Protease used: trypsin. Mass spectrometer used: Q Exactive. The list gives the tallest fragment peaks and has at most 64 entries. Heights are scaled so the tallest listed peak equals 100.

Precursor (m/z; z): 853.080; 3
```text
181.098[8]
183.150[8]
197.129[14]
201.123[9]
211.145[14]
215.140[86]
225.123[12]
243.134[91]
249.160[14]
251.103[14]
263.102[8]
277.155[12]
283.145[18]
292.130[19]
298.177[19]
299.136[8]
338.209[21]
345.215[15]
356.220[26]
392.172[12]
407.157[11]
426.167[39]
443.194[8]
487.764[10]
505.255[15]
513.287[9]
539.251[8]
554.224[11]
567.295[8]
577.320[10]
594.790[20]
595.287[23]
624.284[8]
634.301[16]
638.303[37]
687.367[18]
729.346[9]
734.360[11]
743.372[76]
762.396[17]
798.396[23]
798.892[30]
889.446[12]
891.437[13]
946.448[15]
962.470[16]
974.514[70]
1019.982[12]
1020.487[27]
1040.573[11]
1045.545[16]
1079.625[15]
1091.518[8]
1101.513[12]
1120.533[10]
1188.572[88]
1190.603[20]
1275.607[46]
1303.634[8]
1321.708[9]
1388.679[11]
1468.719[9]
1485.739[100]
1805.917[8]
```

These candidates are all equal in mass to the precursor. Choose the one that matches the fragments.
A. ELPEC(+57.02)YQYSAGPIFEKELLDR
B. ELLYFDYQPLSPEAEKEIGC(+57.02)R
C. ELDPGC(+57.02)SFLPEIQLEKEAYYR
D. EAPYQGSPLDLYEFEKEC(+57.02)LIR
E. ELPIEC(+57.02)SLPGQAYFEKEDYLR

Choose B, ELLYFDYQPLSPEAEKEIGC(+57.02)R.

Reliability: 99%
Peak identities: 392.17 is y(3); 505.26 is y(4); 634.30 is y(5); 762.40 is y(6); 891.44 is y(7); 962.47 is y(8); 1091.52 is y(9); 1188.57 is y(10); 594.79 is y(10)++; 1275.61 is y(11); 638.30 is y(11)++; 1388.68 is y(12); 1485.74 is y(13); 743.37 is y(13)++; 946.45 is y(16)++; 1019.98 is y(17)++; 1101.51 is y(18)++; 243.13 is b(2); 356.22 is b(3); 1468.72 is y(13)-NH3; 734.36 is y(13)-H2O++; 798.40 is y(14)-H2O++; 798.89 is y(14)-NH3++; 225.12 is b(2)-H2O; 338.21 is b(3)-H2O; 215.14 is a(2); 183.15 is int. PL-CO; 201.12 is int. LS; 211.15 is int. PL; 249.16 is int. LY-CO; 263.10 is int. FD; 277.16 is int. LY; 292.13 is int. YQ; 298.18 is int. PLS; 407.16 is int. DYQ; 426.17 is int. YFD; 539.25 is int. LYFD; 554.22 is int. FDYQ; 595.29 is y(10)++ M+1; 1020.49 is y(17)++ M+1